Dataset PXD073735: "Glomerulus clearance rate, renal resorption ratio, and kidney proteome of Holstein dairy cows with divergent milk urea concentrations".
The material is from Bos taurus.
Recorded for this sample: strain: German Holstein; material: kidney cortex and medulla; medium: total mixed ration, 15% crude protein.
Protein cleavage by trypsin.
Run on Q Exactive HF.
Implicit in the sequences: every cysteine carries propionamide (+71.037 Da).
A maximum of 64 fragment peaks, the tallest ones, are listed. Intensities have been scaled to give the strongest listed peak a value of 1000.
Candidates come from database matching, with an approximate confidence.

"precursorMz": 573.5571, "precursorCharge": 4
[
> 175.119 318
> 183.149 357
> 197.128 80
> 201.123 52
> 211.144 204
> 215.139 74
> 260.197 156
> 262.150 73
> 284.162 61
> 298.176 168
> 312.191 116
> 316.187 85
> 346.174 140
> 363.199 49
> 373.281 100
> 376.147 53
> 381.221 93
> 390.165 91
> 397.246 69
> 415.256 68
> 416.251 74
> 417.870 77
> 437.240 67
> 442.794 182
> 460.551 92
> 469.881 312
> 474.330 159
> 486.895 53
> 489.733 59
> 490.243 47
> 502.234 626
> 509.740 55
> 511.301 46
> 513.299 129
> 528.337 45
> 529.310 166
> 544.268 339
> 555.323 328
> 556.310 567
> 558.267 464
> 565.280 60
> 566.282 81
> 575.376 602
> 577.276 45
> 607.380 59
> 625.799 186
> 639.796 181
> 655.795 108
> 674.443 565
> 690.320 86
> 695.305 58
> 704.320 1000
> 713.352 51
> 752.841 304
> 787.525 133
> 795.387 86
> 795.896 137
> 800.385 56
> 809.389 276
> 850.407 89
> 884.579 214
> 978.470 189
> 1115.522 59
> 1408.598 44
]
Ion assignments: 260.20: y2 +IK | 373.28: y3 +L | 474.33: y4 +T | 575.38: y5 +T | 674.44: y6 +V | 787.53: y7 +L | 884.58: y8 +P | 442.79: y8²⁺ | 437.24: b4 | 566.28: b5 +E | 713.35: b6 +F | 850.41: b7 +H | 978.47: b8 +Q | 489.73: b8²⁺ | 1115.52: b9 +H | 558.27: b9²⁺ | 639.80: b10²⁺ +Y | 704.32: b11²⁺ +E | 469.88: b11³⁺ | 752.84: b12²⁺ +P | 502.23: b12³⁺ | 809.39: b13²⁺ +L | 695.31: b11-H2O²⁺ | 800.39: b13-H2O²⁺ | 183.15: int. PI-CO | 197.13: int. TL-H2O | 201.12: int. VT | 211.14: int. PI | 215.14: int. TL | 298.18: int. TTL-H2O | 316.19: int. TTL | 390.17: int. YEP | 415.26: int. LVTT
Match: PPIEEFHQHYEPLVTTLIK
ID confidence: 98%
Not ruled out: nothing close
Modifications: none | Chemical formula: C108H163N25O30 | Calculated monoisotopic mass: 2290.1998 Da | Precursor mass error: -0.2 ppm | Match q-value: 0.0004 | Protein: Prenylcysteine oxidase 1 (PCYOX1, F1N2K1) | Location: 334-352 | Species: Bos taurus | Residues the ladder does not order: P1-E4, I18-K19